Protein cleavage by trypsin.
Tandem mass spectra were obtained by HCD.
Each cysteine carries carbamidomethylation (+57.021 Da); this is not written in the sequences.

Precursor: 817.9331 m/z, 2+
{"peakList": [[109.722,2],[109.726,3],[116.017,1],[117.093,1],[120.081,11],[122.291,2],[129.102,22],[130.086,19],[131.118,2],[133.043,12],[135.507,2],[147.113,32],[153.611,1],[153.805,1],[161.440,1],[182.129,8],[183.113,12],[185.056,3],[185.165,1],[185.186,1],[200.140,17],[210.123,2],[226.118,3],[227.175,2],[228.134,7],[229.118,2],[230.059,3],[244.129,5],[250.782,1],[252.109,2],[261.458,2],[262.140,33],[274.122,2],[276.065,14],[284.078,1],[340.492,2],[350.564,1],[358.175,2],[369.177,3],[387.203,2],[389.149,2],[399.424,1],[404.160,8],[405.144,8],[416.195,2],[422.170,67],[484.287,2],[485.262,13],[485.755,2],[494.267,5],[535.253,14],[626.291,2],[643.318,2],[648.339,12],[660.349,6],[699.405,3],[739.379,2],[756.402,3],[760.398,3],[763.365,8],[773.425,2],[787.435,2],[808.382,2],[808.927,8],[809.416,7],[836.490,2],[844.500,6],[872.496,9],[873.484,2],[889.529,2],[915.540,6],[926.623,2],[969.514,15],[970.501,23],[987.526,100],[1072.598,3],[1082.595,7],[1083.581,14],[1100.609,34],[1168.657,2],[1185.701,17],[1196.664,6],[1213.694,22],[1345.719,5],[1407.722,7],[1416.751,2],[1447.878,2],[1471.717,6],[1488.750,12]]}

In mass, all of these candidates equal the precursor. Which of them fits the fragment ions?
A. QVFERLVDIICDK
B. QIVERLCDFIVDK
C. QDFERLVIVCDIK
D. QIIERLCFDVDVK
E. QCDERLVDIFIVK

A

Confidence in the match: very strong
What each peak is: 147.113 [y1], 262.140 [y2], 422.170 [y3], 535.253 [y4], 648.339 [y5], 763.365 [y6], 1407.722 [y11], 228.134 [b2], 660.349 [b5], 773.425 [b6], 872.496 [b7], 987.526 [b8], 494.267 [b8++], 1100.609 [b9], 1213.694 [b10], 1488.750 [b12], 129.102 [y1-H2O], 130.086 [y1-NH3], 244.129 [y2-H2O], 404.160 [y3-H2O], 405.144 [y3-NH3], 210.123 [b2-H2O], 358.175 [b3-NH3], 643.318 [b5-NH3], 756.402 [b6-NH3], 969.514 [b8-H2O], 970.501 [b8-NH3], 485.262 [b8-H2O++], 485.755 [b8-NH3++], 1082.595 [b9-H2O], 1083.581 [b9-NH3], 1196.664 [b10-NH3], 1471.717 [b12-NH3], 200.140 [a2], 844.500 [a7], 1185.701 [a10], 808.927 [prec-H2O++], 809.416 [prec-NH3++], 227.175 [int II], 229.118 [int DI], 274.122 [int IC], 276.065 [int CD], 387.203 [int IIC], 389.149 [int ICD], 484.287 [int RLVD], 120.081 [imm F], 133.043 [imm C(cam)]